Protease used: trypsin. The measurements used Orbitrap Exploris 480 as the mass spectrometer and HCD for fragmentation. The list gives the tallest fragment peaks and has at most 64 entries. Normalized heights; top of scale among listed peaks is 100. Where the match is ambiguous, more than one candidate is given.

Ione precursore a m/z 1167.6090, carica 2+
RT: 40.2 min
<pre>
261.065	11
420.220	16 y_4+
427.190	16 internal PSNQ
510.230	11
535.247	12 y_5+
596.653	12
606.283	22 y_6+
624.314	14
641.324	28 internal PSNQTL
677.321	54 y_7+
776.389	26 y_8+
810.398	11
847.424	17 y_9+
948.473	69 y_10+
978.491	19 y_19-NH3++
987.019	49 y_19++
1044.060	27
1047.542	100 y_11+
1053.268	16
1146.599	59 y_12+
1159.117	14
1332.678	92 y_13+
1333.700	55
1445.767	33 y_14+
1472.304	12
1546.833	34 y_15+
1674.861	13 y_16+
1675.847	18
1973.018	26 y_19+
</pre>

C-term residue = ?
R = arginine.

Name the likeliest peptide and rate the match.
1) FTLPSNQTLWVVTAVAADTSGR [secure, 99%]

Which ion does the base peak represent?
m/z: 1047.542 | Ion: y_11+ | Description: the last 11 residues (VTAVAADTSGR), charge 1+

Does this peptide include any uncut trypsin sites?
Zero missed sites.

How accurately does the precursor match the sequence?
The theoretical m/z is 1167.6081, which gives an error of +0.8 ppm.

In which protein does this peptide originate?
Alpha-2-macroglobulin (HNV28_31055, A0A7Y4IQ43), residues 900 to 921; it is shared, with other genes numbering 1.